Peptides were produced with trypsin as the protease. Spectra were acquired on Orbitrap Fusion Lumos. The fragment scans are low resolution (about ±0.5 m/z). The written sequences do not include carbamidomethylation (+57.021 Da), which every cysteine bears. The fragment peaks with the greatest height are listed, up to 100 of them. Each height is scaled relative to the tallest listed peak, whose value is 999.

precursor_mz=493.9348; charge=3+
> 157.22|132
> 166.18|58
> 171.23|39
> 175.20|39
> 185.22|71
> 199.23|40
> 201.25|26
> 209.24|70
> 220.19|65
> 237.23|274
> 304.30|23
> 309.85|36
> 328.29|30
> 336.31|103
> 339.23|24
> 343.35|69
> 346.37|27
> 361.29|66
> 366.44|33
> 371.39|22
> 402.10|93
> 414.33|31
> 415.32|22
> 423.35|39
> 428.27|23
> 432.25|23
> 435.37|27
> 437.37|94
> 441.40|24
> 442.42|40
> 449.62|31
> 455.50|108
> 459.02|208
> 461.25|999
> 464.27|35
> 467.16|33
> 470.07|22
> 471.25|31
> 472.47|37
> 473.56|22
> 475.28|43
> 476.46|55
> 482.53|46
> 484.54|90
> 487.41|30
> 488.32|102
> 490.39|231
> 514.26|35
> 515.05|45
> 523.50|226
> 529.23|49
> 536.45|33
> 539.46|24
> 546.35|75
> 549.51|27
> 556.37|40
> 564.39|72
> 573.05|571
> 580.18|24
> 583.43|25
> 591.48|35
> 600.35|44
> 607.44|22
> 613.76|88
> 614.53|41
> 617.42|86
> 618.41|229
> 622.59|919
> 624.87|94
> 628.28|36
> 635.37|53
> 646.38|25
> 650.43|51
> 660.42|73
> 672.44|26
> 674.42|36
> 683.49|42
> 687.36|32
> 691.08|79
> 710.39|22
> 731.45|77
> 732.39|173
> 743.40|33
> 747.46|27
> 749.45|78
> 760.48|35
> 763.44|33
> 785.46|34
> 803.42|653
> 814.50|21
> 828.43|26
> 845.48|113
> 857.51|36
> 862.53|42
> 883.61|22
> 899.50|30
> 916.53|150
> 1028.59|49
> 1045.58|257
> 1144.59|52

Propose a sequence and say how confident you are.
VHVVEANLKEGER
Match confidence: very strong, 99%

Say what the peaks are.
175.20: y1 | 304.30: y2 | 361.29: y3 | 490.39: y4 | 618.41: y5 | 845.48: y7 | 916.53: y8 | 459.02: y8²⁺ | 1045.58: y9 | 523.50: y9²⁺ | 1144.59: y10 | 573.05: y10²⁺ | 622.59: y11²⁺ | 461.25: y12³⁺ | 237.23: b2 | 336.31: b3 | 435.37: b4 | 564.39: b5 | 635.37: b6 | 749.45: b7 | 862.53: b8 | 157.22: y1-H2O | 600.35: y5-H2O | 546.35: b5-H2O | 617.42: b6-H2O | 732.39: b7-NH3 | 209.24: a2 | 488.32: precursor-H2O³⁺

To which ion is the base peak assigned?
The annotation at m/z 461.25 is y12³⁺, which stands for the last 12 residues (HVVEANLKEGER), charge 3+.

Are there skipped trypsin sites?
n = 1; after K9.